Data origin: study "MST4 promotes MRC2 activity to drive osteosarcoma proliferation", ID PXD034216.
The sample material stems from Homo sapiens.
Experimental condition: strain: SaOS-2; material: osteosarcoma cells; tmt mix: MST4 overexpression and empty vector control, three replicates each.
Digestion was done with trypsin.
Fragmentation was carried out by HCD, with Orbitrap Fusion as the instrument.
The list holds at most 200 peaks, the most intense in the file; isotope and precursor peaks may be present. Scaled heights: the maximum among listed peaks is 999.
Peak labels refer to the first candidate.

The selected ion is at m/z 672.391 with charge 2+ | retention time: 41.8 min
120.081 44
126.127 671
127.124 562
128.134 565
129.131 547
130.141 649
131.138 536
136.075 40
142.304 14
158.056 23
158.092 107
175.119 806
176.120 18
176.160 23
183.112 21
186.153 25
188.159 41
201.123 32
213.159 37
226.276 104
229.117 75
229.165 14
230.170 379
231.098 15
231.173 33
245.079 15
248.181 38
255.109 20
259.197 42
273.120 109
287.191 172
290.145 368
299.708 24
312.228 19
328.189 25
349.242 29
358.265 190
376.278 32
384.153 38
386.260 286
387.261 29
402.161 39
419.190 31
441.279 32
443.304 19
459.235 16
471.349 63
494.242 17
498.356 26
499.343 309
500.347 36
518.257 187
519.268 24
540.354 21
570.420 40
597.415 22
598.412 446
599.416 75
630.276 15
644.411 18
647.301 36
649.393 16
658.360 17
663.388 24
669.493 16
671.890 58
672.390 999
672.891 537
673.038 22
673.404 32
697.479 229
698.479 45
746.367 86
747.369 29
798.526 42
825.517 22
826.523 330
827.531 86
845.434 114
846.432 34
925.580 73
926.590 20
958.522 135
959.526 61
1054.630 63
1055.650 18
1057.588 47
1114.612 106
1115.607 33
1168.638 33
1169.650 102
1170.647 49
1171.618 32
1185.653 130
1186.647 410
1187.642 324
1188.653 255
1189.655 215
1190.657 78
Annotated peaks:
  175.119 y(1)
  290.145 y(2)
  419.190 y(3)
  518.257 y(4)
  647.301 y(5)
  746.367 y(6)
  845.434 y(7)
  958.522 y(8)
  1057.588 y(9)
  287.191 b(1)
  386.260 b(2)
  499.343 b(3)
  598.412 b(4)
  697.479 b(5)
  826.523 b(6)
  1054.630 b(8)
  1169.650 b(9)
  158.092 y(1)-17
  273.120 y(2)-17
  402.161 y(3)-17
  630.276 y(5)-17
  259.197 a(1)
  358.265 a(2)
  471.349 a(3)
  570.420 a(4)
  798.526 a(6)
  663.388 p-18^2
  672.390 p^2
  201.123 int VE-28
  213.159 int VI
  229.117 int VE
  245.079 int ED
  312.228 int VIV
  328.189 int VVE
  230.170 whole tag
  126.127 reporter
  127.124 reporter
  128.134 reporter
  129.131 reporter
  130.141 reporter
  131.138 reporter
  176.120 y(1)+i
  231.173 whole tag+i
  387.261 b(2)+i
  500.347 b(3)+i
  599.416 b(4)+i
  672.891 p^2+i
  698.479 b(5)+i
  747.369 y(6)+i
  827.531 b(6)+i
  846.432 y(7)+i
  959.526 y(8)+i
  1170.647 b(9)+i
Potential peptides:
* [TMT6plex]-GVIVVEVEDR: 0.99
Chemical formula: C56[13C]4H103N14[15N]O19; Theoretical neutral mass: 1342.7659 Da; Intensity explained: 80%; Cleavages seen: 9 of 9; Source protein: Translational activator of cytochrome c oxidase 1 (TACO1, Q9BSH4); Position in protein: 187-196; Species: Homo sapiens; Precursor neutral mass: 1342.767 Da; Residues whose order the peaks leave open: none